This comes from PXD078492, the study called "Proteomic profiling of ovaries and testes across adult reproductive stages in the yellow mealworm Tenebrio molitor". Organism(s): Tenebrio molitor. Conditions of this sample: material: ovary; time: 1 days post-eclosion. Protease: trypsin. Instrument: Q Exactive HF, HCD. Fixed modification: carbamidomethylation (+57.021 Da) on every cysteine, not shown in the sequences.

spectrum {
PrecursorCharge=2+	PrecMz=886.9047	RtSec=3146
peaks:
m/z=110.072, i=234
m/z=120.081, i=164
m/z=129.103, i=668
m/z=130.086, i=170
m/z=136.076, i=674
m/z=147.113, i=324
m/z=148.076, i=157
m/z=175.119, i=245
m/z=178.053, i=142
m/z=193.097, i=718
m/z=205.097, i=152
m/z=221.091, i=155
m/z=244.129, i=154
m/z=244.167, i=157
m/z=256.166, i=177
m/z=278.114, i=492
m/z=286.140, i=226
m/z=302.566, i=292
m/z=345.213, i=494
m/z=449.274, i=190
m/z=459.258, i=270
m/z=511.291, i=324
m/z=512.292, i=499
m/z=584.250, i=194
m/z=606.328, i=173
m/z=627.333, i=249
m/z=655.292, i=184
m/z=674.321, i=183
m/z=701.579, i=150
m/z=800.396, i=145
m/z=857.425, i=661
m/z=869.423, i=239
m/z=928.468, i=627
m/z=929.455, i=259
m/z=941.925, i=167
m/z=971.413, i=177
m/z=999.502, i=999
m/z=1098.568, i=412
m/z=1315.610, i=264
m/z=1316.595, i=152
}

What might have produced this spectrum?
GDLGDGCVAAGGHFNPTK [very high, 99%]

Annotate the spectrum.
110.072 (imm. H); 120.081 (imm. F); 129.103 (y1-H2O); 130.086 (y1-NH3); 147.113 (y1); 286.140 (b3); 345.213 (y3); 459.258 (y4); 584.250 (b13(2+)); 606.328 (y5); 800.396 (y7); 857.425 (y8); 928.468 (y9); 999.502 (y10); 1098.568 (y11); 1315.610 (y13)